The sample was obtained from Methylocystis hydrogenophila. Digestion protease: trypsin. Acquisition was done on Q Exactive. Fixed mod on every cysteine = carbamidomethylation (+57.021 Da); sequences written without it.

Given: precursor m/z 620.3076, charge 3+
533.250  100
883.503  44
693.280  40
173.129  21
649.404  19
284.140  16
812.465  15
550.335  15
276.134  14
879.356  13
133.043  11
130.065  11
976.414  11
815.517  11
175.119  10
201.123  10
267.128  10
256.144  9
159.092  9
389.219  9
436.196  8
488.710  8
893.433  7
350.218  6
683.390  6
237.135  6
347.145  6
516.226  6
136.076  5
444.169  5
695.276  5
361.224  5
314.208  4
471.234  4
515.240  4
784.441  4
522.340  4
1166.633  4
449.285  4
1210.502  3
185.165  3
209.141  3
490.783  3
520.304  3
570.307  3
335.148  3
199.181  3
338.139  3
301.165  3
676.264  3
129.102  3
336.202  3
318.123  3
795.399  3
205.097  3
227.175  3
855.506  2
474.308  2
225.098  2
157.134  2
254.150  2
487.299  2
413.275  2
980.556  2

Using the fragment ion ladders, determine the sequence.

Neutral mass 1857.901 Da (precursor m/z 620.3076, 3+).

Starting from water plus a proton (19.018), the y series reads from the C-terminus:
y1 175.119: +156.101 = R
y2 335.148: +160.029 = C(+57.02)
y3 436.196: +101.048 = T
y4 533.250: +97.054 = P
y5 693.280: +160.030 = C(+57.02)
y6 879.356: +186.076 = W
y7 976.414: +97.058 = P
y9 1210.502: +234.088 = a gap that may be A + Y, or F + S (this step gives no order)
Delta mass, final y ion to intact peptide (MH+): 648.41 = an open gap

b ladder (N-terminus first), start = proton (1.007):
b2 201.123: +200.116 = a gap that may be L/I + S, or T + V (this step gives no order)
b3 314.208: +113.085 = L/I
b4 413.275: +99.067 = V
b5 550.335: +137.060 = H
b6 649.404: +99.069 = V
b7 812.465: +163.061 = Y
b8 883.503: +71.038 = A
b9 980.556: +97.053 = P
b10 1166.633: +186.077 = W

These singly charged ions give only part of the sequence: {200.116}LVHVYAPWCPTCR. Any L could be I.

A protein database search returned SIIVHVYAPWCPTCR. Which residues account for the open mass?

- SI: calculated 200.116, observed 200.116
Its calculated mass is 1857.902 Da, and the precursor gives 1857.901.

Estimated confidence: near certain, 99%
Matched peaks: 175.119: y1 | 335.148: y2 | 436.196: y3 | 533.250: y4 | 267.128: y4 2+ | 693.280: y5 | 347.145: y5 2+ | 879.356: y6 | 976.414: y7 | 488.710: y7 2+ | 1210.502: y9 | 201.123: b2 | 314.208: b3 | 413.275: b4 | 550.335: b5 | 649.404: b6 | 812.465: b7 | 883.503: b8 | 980.556: b9 | 490.783: b9 2+ | 1166.633: b10 | 318.123: y2-NH3 | 515.240: y4-H2O | 516.226: y4-NH3 | 338.139: y5-H2O 2+ | 173.129: a2 | 522.340: a5 | 855.506: a8 | 199.181: internal II-CO | 209.141: internal VH-CO | 227.175: internal II | 237.135: internal VH | 256.144: internal PW-CO | 284.140: internal PW | 336.202: internal VHV | 350.218: internal IVH | 444.169: internal PWC | 449.285: internal IVHV | 471.234: internal HVYA | 133.043: immonium C(cam) | 136.076: immonium Y | 159.092: immonium W